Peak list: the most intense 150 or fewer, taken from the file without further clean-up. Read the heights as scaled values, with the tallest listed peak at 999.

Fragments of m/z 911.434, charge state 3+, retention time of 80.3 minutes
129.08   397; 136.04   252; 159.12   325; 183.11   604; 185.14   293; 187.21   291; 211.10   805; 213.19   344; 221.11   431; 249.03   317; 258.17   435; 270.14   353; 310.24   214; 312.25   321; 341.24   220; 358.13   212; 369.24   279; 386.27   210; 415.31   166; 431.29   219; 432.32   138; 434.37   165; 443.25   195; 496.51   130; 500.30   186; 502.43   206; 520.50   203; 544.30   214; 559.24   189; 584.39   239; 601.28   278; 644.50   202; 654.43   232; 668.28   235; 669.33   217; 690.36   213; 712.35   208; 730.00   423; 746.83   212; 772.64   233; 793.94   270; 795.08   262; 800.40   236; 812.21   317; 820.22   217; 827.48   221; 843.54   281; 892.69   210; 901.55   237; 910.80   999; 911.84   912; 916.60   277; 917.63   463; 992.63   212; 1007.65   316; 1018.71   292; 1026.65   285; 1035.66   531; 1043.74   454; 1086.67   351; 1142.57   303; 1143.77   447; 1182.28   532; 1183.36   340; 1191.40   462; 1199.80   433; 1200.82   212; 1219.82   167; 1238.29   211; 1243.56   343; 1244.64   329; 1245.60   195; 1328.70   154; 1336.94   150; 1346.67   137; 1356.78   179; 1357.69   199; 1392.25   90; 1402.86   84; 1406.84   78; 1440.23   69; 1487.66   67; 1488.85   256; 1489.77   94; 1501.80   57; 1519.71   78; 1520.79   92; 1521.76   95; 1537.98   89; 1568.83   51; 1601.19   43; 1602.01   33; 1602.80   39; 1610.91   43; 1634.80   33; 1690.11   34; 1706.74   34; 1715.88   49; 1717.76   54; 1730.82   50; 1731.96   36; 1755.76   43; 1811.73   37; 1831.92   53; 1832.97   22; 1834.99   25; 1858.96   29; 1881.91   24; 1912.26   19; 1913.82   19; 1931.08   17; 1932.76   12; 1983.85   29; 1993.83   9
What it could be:
#1 EGAFDGAAGVQELMLTGNQLETMHGR	99%
Mods: none; Molecular formula: C114H182N34O40S2; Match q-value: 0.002; Neutral mass: 2731.280 Da; Order taken from the database: E1-G2, F4-A8, G9-L13, G17-Q19, L20-E21, H24-R26
Ion assignments: 1182.28 b23^2, 258.17 b3, 1243.56 y11, 1244.64 y11 13C, 159.12 a2, 1007.65 y18^2, 1142.57 y10, 185.14 y3^2, 187.21 b2, 843.54 y7, 369.24 y3, 601.28 y5, 584.39 y5-17, 1238.29 y23^2, 712.35 y6-18, 559.24 b6-18, 500.30 y4, 1356.78 y12, 1487.66 y13

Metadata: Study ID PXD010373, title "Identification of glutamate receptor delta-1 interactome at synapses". In terms of species, the sample is from Mus musculus. The study maps proteins that bind the glutamate receptor delta-1 (GluD1) at developing synapses, to explain how it organises inhibitory synapses. GluD1 was immunoprecipitated from synaptic membrane fractions of postnatal day 15 mouse brains in three independent replicates, each compared with a control pull-down using total rabbit IgG. Sample conditions: strain: Swiss; material: brain synaptic membrane fraction; time: postnatal day 15; extract: immunoprecipitation, on-bead tryptic digest. enzyme=trypsin. Tandem mass spectra were obtained on Orbitrap Fusion Lumos by means of HCD fragmentation. Fragment tolerance: 0.5 m/z.